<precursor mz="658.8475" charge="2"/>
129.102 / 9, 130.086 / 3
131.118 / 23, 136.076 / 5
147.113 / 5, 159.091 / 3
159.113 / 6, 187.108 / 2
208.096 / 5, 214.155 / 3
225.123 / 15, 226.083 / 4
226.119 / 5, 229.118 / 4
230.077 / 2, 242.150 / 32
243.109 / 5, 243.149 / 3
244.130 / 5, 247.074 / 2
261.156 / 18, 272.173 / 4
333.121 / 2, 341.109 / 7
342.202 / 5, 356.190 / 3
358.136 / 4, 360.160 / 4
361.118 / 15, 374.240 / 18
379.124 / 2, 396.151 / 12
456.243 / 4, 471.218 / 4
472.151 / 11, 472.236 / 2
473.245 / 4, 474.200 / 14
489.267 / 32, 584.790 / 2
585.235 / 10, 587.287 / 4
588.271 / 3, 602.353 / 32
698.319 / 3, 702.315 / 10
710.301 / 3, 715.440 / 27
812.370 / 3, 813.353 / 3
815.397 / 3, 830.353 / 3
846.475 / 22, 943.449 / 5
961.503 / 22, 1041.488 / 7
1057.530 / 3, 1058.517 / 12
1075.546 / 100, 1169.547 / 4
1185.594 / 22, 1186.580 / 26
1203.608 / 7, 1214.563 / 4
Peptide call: IQNDMLLDLNK - confident
Chemical formula: C56H97N15O19S; Error: -0.1 ppm; Bonds covered: 10 of 10; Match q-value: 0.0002; Protein match: Uncharacterized protein C19orf47 (LOC113496672, A0A7E5VU20); Position in protein: 42-52; Species: Trichoplusia ni; Order not shown by the fragments: none
Fragment ions: 129.102 is y1-H2O | 130.086 is y1-NH3 | 147.113 is y1 | 214.155 is a2 | 225.123 is b2-NH3 | 229.118 is int(LD) | 230.077 is int(ND) | 242.150 is b2 | 243.109 is int(QN) | 244.130 is y2-NH3 | 247.074 is int(DM) | 261.156 is y2 | 342.202 is int(LLD) | 356.190 is b3 | 358.136 is int(QND) | 360.160 is int(DML) | 361.118 is int(NDM) | 374.240 is y3 | 456.243 is int(LDLN) | 471.218 is b4 | 472.236 is y4-NH3 | 473.245 is int(DMLL) | 474.200 is int(NDML) | 489.267 is y4 | 585.235 is b5-NH3 | 602.353 is y5 | 698.319 is b6-NH3 | 715.440 is y6 | 846.475 is y7 | 943.449 is b8 | 961.503 is y8 | 1057.530 is y9-H2O | 1058.517 is y9-NH3 | 1075.546 is y9 | 1185.594 is y10-H2O | 1186.580 is y10-NH3 | 1203.608 is y10

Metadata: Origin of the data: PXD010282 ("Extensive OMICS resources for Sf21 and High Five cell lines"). Species in the dataset: Spodoptera frugiperda and Trichoplusia ni. Recorded for this sample: strain: High Five; material: cells; extract: tryptic peptides, high pH reversed-phase prefractionated; method: MaxQuant Andromeda peak list, HCD FTMS. Cleaved with trypsin. The software merged each recognised isotope cluster into one peak at charge 1.